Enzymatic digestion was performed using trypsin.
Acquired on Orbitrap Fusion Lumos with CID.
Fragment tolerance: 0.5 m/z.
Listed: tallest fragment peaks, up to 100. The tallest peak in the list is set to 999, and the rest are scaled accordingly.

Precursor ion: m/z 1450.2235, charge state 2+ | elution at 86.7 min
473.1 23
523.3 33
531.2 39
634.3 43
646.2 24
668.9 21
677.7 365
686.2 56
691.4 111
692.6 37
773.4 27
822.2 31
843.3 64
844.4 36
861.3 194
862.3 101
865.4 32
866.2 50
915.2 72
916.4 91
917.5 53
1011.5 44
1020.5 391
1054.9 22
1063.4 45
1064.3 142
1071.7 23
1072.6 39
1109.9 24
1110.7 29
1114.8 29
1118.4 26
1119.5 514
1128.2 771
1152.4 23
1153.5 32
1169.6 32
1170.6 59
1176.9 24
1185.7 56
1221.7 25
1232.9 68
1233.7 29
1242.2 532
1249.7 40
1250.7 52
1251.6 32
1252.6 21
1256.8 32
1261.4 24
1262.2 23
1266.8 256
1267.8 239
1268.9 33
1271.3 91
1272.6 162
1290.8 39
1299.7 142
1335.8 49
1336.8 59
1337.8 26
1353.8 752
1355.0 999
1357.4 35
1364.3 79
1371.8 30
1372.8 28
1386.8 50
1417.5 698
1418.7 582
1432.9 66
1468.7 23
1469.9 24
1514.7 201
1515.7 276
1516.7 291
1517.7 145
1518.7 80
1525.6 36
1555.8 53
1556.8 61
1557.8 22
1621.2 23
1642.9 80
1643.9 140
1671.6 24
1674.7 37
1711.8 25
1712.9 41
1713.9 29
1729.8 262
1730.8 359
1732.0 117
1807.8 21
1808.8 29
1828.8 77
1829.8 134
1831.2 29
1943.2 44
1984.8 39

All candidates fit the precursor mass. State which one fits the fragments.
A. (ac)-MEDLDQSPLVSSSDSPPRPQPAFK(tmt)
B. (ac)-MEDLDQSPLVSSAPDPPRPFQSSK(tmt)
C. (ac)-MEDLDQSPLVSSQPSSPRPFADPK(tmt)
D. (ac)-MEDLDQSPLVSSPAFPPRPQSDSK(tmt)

Answer A: (ac)-MEDLDQSPLVSSSDSPPRPQPAFK(tmt).

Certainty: very strong, 99%
Assignments: 523.3 [y2], 691.4 [y4], 916.4 [y6], 1072.6 [y7], 1169.6 [y8], 1266.8 [y9], 1353.8 [y10], 1468.7 [y11], 1555.8 [y12], 1642.9 [y13], 1729.8 [y14], 1020.5 [y17++], 531.2 [b4], 646.2 [b5], 861.3 [b7], 1170.6 [b10], 1730.8 [b16], 1249.7 [y9-NH3], 1335.8 [y10-H2O], 1336.8 [y10-NH3], 843.3 [b7-H2O], 1153.5 [b10-NH3], 692.6 [y4 isotope], 862.3 [b7 isotope], 917.5 [y6 isotope], 1267.8 [y9 isotope], 1337.8 [y10-NH3 isotope], 1469.9 [y11 isotope], 1556.8 [y12 isotope], 1732.0 [b16 isotope]